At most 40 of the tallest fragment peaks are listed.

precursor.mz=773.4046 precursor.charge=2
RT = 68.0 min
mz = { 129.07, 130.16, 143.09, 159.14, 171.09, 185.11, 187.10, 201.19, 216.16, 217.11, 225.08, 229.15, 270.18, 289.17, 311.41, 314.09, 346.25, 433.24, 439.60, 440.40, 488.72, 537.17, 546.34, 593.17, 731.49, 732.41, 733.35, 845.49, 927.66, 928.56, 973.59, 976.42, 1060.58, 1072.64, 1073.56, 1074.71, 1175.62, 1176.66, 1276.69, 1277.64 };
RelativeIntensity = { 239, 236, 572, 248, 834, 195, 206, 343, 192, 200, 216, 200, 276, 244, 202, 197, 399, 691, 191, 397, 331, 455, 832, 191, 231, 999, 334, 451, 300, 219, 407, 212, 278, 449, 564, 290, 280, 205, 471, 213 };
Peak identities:
143.09: a2
159.14: W immonium
171.09: b2
270.18: b3
289.17: y3
346.25: y4
433.24: y5
546.34: y6
732.41: y7
733.35: y7 13C
845.49: y8
973.59: y9
1060.58: y10
1175.62: y11
1176.66: y11 13C
1276.69: y12
1277.64: y12 13C
Top hit: VAVTDSQIWLSGGGR (firm)
Mods: none
Calculated mass: 1544.7947 Da
Intensity explained: 55%
Bonds covered: 11 of 14
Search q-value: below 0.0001
Neutral mass: 1544.795 Da
Residues whose order the peaks leave open: V1-A2, G13-R15

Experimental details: The sample material stems from Mycolicibacterium smegmatis. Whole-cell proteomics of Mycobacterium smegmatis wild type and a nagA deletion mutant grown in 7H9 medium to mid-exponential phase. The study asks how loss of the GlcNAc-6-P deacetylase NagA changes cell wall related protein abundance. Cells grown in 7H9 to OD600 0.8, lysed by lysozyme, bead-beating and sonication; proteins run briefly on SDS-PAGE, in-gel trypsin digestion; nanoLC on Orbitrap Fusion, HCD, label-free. Recorded for this sample: material: whole cells; medium: Middlebrook 7H9; time: mid-exponential phase (OD600 0.8); genotype: nagA deletion mutant. Enzyme: trypsin. Measurements were performed with Orbitrap Fusion as the instrument. Expect fragment mass errors of up to 0.5 m/z.